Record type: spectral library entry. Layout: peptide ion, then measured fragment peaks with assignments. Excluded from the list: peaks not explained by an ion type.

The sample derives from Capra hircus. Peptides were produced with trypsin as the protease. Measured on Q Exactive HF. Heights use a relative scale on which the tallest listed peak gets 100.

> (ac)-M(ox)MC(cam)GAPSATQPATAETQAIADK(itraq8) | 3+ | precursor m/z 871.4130
101.071 6 Q immonium
104.053 8 M immonium
157.097 4 internal PS-CO
162.059 6 a1
167.081 6 internal PS-H2O
169.097 8 internal AP
173.093 6 internal AT
185.092 9 internal PS
190.053 100 b1
212.103 4 internal TQ-H2O
218.059 7 internal C(cam)G
230.114 11 internal TQ
238.119 9 internal APS-H2O
252.134 9 internal PAT-H2O
256.129 10 internal APS
264.083 3 internal MC(cam)-CO
270.144 8 internal PAT
289.097 12 internal C(cam)GA
292.079 9 internal MC(cam)
301.151 7 internal ATQ
321.094 19 b2
349.100 24 internal MC(cam)G
357.177 8 internal PSAT
420.137 8 internal MC(cam)GA
451.314 32 y1
470.226 8 internal PATAE
481.125 6 b3
485.236 12 internal PSATQ
538.145 15 b4
566.342 16 y2
609.184 5 b5
637.379 29 y3
750.464 15 y4
821.502 12 y5
1050.601 5 y7
1179.641 4 y8
1519.816 5 y12
How sure: very likely
Alternatives: (ac)-MM(ox)C(cam)GAPSATQPATAETQAIADK(itraq8) (long shot)

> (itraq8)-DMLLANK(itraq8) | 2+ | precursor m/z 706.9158
245.132 4 internal ML
305.208 16 cleaved tag
420.235 100 b1
451.316 24 y1
523.279 16 a2
551.275 57 b2
565.356 12 y2
636.374 33 a3
646.348 4 b3-H2O
664.359 64 b3
749.466 16 y4
777.443 32 b4
848.485 17 b5
862.550 9 y5
962.520 13 b6
993.595 8 y6
How sure: very likely

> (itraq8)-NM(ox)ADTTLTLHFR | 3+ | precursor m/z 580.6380
110.071 100 H immonium
158.093 7 y1-NH3
175.119 43 y1
230.127 11 y3++
322.186 11 y2
419.251 48 b1
442.219 11 y3-NH3
459.243 17 y3
502.290 11 b2-CH4SO
566.284 12 b2
572.326 14 y4
673.379 31 y5
688.353 12 b4-CH4SO
786.463 24 y6
887.513 13 y7
988.569 8 y8
How sure: near certain